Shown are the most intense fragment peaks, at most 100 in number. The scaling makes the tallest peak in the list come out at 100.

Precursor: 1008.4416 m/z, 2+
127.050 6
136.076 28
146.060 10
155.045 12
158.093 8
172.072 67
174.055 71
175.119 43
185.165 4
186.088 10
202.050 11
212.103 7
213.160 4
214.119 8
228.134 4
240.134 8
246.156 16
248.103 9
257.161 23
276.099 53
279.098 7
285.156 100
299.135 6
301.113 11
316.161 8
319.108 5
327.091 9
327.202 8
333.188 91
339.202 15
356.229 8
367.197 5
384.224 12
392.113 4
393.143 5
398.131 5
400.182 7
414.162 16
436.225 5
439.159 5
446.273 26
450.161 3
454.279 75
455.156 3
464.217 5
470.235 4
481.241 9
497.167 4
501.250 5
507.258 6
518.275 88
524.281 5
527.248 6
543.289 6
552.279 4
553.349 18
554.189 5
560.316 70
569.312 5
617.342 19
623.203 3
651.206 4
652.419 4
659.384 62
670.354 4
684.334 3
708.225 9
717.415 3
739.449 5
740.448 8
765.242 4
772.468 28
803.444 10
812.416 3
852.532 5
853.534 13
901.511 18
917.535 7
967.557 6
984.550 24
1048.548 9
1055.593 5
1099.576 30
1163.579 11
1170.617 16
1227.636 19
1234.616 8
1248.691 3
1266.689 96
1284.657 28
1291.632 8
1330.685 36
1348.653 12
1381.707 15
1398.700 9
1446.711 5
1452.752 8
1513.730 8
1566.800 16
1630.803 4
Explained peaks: 175.119 y1, 246.156 y2, 333.188 y3, 446.273 y4, 560.316 y5, 659.384 y6, 772.468 y7, 901.511 y8, 1048.548 y9, 1163.579 y10, 1234.616 y11, 1291.632 y12, 1348.653 y13, 276.099 b2, 439.159 b3, 554.189 b4, 158.093 y1-NH3, 316.161 y3-NH3, 543.289 y5-NH3, 984.550 y9-CH4SO, 1099.576 y10-CH4SO, 1170.617 y11-CH4SO, 1227.636 y12-CH4SO, 1284.657 y13-CH4SO, 1398.700 y14-CH4SO, 1513.730 y15-CH4SO, 651.206 b5-NH3, 708.225 b6-NH3, 765.242 b7-NH3, 248.103 a2, 186.088 internal GGA, 301.113 internal GGAD, 327.202 internal IVN, 392.113 internal DM[+15.9949]E, 393.143 internal YDN, 450.161 internal YDNG, 497.167 internal W[+31.9898]YD, 136.076 imm(Y)
Best candidate: GW[+31.9898]YDNGGADM[+15.9949]EIVNISAR
Confidence: 90%
Mods: dioxidation on W2 and oxidation on M10
Formula: C84H126N24O32S
Calculated mass: 2014.8691 Da
Precursor error: -0.2 ppm
Backbone bonds with an ion: 16 of 17
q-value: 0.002
Measured neutral mass: 2014.869 Da
Residues whose order the peaks leave open: G1-W2

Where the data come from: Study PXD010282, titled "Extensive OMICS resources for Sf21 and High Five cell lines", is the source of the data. The study's record names Spodoptera frugiperda and Trichoplusia ni. Sample details: strain: Sf21; material: cells; extract: tryptic peptides, high pH reversed-phase prefractionated; method: MaxQuant Andromeda peak list, HCD FTMS. Peptides were produced with trypsin as the protease. Processing: isotope clusters collapsed and converted to charge 1; other peaks left as measured.